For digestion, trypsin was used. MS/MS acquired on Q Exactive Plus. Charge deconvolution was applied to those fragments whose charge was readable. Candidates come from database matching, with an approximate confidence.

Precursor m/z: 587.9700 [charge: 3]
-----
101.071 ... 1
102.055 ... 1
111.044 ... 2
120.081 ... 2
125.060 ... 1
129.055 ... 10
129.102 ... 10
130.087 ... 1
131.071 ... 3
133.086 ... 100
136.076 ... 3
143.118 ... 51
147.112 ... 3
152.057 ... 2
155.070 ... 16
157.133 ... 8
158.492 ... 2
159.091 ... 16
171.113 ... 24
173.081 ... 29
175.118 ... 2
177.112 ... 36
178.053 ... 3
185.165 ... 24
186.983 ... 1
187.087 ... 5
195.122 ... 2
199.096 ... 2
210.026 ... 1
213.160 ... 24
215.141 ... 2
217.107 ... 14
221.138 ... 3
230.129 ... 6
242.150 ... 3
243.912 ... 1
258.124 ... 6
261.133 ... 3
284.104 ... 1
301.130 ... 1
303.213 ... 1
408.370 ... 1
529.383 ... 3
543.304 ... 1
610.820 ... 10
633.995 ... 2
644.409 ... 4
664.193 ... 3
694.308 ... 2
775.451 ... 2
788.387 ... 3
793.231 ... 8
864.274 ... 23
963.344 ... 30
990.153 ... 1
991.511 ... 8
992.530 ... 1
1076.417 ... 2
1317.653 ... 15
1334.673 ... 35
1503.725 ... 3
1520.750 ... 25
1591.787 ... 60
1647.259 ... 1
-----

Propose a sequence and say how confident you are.
GIAWNTQSEMDLLRK
Confidence: very strong
Other candidates: none

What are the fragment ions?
{"y1": 147.11, "y2": 303.21, "y4": 529.38, "y5": 644.41, "y6": 775.45, "y10^2": 610.82, "y11": 1334.67, "y12": 1520.75, "y13": 1591.79, "b2": 171.11, "b3": 242.15, "y1-H2O": 129.10, "y1-NH3": 130.09, "y11-NH3": 1317.65, "y12-NH3": 1503.73, "a2": 143.12, "imm Q": 101.07, "imm E": 102.06, "imm W": 159.09}

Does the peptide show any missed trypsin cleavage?
Total missed: 1 (after R14).

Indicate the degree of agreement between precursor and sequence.
The calculated m/z is 587.9699, so the error is +0.1 ppm.

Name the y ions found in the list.
y1, y2, y4, y5, y6, y10, y11, y12 and y13.